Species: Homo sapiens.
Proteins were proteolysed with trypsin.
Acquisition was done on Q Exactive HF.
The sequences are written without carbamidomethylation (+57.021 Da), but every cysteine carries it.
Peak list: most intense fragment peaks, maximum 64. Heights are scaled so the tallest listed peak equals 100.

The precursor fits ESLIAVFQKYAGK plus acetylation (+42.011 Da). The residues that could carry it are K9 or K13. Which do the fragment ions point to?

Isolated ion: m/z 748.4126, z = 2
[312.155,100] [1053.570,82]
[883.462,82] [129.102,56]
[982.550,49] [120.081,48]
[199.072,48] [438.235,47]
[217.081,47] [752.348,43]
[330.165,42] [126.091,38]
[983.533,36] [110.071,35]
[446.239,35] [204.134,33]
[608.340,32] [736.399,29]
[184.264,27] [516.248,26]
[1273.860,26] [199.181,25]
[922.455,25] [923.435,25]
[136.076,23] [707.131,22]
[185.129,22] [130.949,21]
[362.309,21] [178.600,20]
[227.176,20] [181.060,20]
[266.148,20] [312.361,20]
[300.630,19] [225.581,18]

The peptide is ESLIAVFQK[Acetyl]YAGK; the site is K9. For y(2)+ at 204.134 and y(4)+ at 438.235, K9 gives a match and placement on K13 gives none.

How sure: near certain, 99%
Fragment ions: 312.155 -> b(3)-H2O+, 1053.570 -> y(9)+, 883.462 -> y(7)+, 129.102 -> y(1)-H2O+, 120.081 -> imm. F, 199.072 -> b(2)-H2O+, 438.235 -> y(4)+, 217.081 -> b(2)+, 330.165 -> b(3)+, 126.091 -> imm. K(ac)-NH3, 446.239 -> internal-FQK[Acetyl], 204.134 -> y(2)+, 608.340 -> y(5)+, 736.399 -> y(6)+, 199.181 -> internal-LI-CO, 136.076 -> imm. Y, 185.129 -> internal-IA, 227.176 -> internal-LI